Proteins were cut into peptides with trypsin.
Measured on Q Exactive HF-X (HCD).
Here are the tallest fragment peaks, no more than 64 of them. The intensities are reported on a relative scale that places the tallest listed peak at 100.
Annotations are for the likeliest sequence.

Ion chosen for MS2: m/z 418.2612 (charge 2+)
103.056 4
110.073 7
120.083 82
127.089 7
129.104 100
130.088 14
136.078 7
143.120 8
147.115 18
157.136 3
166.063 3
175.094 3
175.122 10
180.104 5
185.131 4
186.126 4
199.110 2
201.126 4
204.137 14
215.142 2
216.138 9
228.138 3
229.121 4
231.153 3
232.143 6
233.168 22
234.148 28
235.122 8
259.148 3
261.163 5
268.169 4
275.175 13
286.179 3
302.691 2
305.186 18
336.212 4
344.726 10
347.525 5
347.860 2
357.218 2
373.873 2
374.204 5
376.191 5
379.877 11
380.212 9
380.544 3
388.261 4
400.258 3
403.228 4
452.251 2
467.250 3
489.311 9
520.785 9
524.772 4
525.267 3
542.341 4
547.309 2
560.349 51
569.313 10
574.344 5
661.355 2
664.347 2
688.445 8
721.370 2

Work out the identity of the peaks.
{"147.115": "y1 +K", "204.137": "y2 +G", "275.175": "y3 +A", "388.261": "y4 +I", "489.311": "y5 +T", "560.349": "y6 +A", "688.445": "y7 +K", "344.726": "y7++", "129.104": "y1-H2O", "130.088": "y1-NH3", "186.126": "y2-H2O", "542.341": "y6-H2O", "336.212": "y7-NH3++", "259.148": "b2-NH3", "268.169": "internal ATI-H2O", "286.179": "internal ATI", "357.218": "internal ATIA", "120.083": "immonium F"}

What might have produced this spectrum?
  FKATIAGK (very strong, 99%)

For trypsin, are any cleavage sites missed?
Uncut after K2; total 1.

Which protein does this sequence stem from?
Cell division protein ZapA (zapA, A0AAW9JSZ5, Carnobacterium maltaromaticum), residues 8 to 15.

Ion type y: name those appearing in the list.
y1, y2, y3, y4, y5, y6 and y7.

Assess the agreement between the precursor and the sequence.
Calculated m/z: 418.2554; error: +13.8 ppm.